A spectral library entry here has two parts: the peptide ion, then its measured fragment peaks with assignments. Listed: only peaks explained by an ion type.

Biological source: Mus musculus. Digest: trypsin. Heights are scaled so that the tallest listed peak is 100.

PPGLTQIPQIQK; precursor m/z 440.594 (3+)
[101.0713,17] (immonium Q)
[129.1023,13] (y1-H2O)
[130.0863,6] (y1-NH3)
[143.1179,7] (internal GL-CO)
[147.1127,12] (y1)
[155.0813,4] (internal PG)
[171.1128,3] (internal GL)
[195.1127,1] (b2)
[197.1283,5] (internal LT-H2O)
[198.1235,5] (internal PQ-CO)
[212.1030,4] (internal TQ-H2O)
[214.1548,2] (internal QI-CO)
[215.1384,2] (internal LT)
[226.1184,40] (internal PQ)
[230.1125,3] (internal TQ)
[242.1497,8] (internal QI)
[252.1341,5] (b3)
[257.1607,6] (y2-H2O)
[258.1438,9] (y2-NH3)
[268.1650,4] (internal PGL)
[275.1715,10] (y2)
[298.6736,4] (y5-NH3++)
[307.1866,31] (y5++)
[337.2229,9] (a4)
[339.2021,19] (internal QIP)
[365.2181,26] (b4)
[369.2134,2] (internal PGLT)
[370.2054,2] (internal QIQ)
[388.2553,22] (y3)
[438.2715,2] (a5)
[448.2550,31] (b5-H2O)
[466.2661,17] (b5)
[467.2625,14] (internal QIPQ)
[497.2713,4] (internal PGLTQ)
[498.3027,3] (y4-H2O)
[499.2868,6] (y4-NH3)
[516.3150,8] (y4)
[566.3281,4] (a6)
[576.3134,20] (b6-H2O)
[594.3240,58] (b6)
[613.3663,100] (y5)
[679.4143,7] (a7)
[707.4088,8] (b7)
[726.4518,4] (y6)
Probability: 0.99

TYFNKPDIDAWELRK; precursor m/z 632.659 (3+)
[120.0809,19] (immonium F)
[129.1022,34] (y1-H2O)
[130.0867,1] (y1-NH3)
[136.0756,18] (immonium Y)
[147.1126,1] (y1)
[159.0914,13] (immonium W)
[213.0868,4] (internal PD)
[230.1305,1] (internal AW-CO)
[234.1234,2] (internal FN-CO)
[237.1231,100] (a2)
[243.1451,9] (internal NK)
[258.1237,1] (internal AW)
[262.1184,7] (internal FN)
[265.1180,17] (b2)
[283.1437,6] (internal YF-CO)
[303.2133,2] (y2)
[311.1389,3] (internal YF)
[326.1706,2] (internal PDI)
[357.7005,2] (y5-NH3++)
[366.2140,4] (y5++)
[390.2135,3] (internal FNK)
[401.7317,4] (y6++)
[412.1867,1] (b3)
[416.2973,11] (y3)
[441.1972,3] (internal PDID)
[459.2451,2] (y7++)
[512.2341,1] (internal PDIDA)
[515.7878,2] (y8++)
[527.3303,1] (y4-H2O)
[544.6233,1] (y13+++)
[545.3407,14] (y4)
[612.8234,1] (y10-H2O++)
[621.8267,9] (y10++)
[676.8706,1] (y11-H2O++)
[677.3653,2] (y11-NH3++)
[685.8745,8] (y11++)
[731.4197,12] (y5)
[734.3862,1] (y12-NH3++)
[742.8954,3] (y12++)
[802.4564,12] (y6)
[807.9195,2] (y13-NH3++)
[816.4306,9] (y13++)
[866.4054,2] (b7)
[897.9633,1] (y14++)
[917.4837,9] (y7)
[1030.5679,5] (y8)
[1094.5179,1] (b9)
[1145.5958,2] (y9)
[1165.5549,1] (b10)
[1224.6364,2] (y10-H2O)
[1225.6248,2] (y10-NH3)
[1242.6475,27] (y10)
Probability: 0.99

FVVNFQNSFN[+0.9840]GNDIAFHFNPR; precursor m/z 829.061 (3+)
[101.0710,11] (immonium Q)
[110.0716,34] (immonium H)
[120.0808,100] (immonium F)
[175.1191,53] (y1)
[219.1492,77] (a2)
[247.1440,66] (b2)
[272.1711,24] (y2)
[335.6738,7] (y5++)
[361.1857,12] (internal VNF)
[386.2145,21] (y3)
[469.2548,34] (internal IAFH)
[501.2678,11] (y8++)
[533.2820,28] (y4)
[644.3050,13] (y11++)
[670.3414,43] (y5)
[701.8243,17] (y12++)
[775.3562,17] (y13++)
[817.4070,34] (y6)
[818.8748,9] (y14++)
[875.8908,13] (y15++)
[931.4155,10] (y16-NH3++)
[1001.5271,19] (y8)
[1013.4596,9] (y17++)
[1070.4949,8] (y18++)
[1230.5944,13] (y10)
[1287.6067,17] (y11)
[1402.6467,23] (y12)
Probability: 0.99